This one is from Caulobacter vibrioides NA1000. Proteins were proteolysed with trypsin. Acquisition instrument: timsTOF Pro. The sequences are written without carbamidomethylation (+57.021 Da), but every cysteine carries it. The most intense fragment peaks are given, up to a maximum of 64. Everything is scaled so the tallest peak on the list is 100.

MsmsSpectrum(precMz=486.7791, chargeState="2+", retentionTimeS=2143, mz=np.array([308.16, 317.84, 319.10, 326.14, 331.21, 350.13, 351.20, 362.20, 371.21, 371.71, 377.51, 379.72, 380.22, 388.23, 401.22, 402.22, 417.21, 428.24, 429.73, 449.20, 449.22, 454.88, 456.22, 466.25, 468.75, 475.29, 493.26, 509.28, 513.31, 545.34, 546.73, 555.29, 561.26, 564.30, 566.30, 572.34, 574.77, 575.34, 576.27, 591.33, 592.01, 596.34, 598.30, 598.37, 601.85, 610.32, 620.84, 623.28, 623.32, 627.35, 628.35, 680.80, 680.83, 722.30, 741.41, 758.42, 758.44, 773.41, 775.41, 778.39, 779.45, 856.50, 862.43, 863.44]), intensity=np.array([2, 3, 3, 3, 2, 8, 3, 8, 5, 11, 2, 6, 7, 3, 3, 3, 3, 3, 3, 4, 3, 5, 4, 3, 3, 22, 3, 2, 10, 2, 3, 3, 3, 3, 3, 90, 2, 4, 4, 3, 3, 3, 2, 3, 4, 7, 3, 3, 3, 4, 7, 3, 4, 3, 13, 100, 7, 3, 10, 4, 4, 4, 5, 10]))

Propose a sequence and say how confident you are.
TIWPISAGK (98%)

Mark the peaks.
mz,ion
362.20,y4
379.72,y7²⁺
401.22,b3
475.29,y5
572.34,y6
741.41,y7-NH3
758.42,y7